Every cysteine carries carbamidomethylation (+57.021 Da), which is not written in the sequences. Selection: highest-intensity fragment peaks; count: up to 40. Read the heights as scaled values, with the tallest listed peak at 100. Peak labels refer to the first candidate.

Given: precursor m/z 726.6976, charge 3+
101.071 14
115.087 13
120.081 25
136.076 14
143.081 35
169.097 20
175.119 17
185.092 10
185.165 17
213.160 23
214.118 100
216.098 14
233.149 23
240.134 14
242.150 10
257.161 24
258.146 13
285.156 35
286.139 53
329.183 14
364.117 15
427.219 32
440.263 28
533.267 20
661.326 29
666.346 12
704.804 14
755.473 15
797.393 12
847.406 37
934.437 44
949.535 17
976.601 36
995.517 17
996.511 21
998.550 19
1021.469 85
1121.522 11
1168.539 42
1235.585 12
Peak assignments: [(101.07, "Q immonium"), (115.09, "a2+"), (120.08, "F immonium"), (143.08, "b2+"), (214.12, "b3+"), (233.15, "y2+"), (240.13, "int(AAP)"), (257.16, "a4+"), (285.16, "b4+"), (329.18, "y3-H2O+"), (427.22, "int(PSLE)")]
Shortlist:
1) AAAAPSLEPAAPHVFSDAQNTL 60%
2) anything else 40%

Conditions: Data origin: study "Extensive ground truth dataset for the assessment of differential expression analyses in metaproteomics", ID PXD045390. Protein cleavage by trypsin. The fragmentation method was HCD, and the measurements were made on Orbitrap Exploris 480.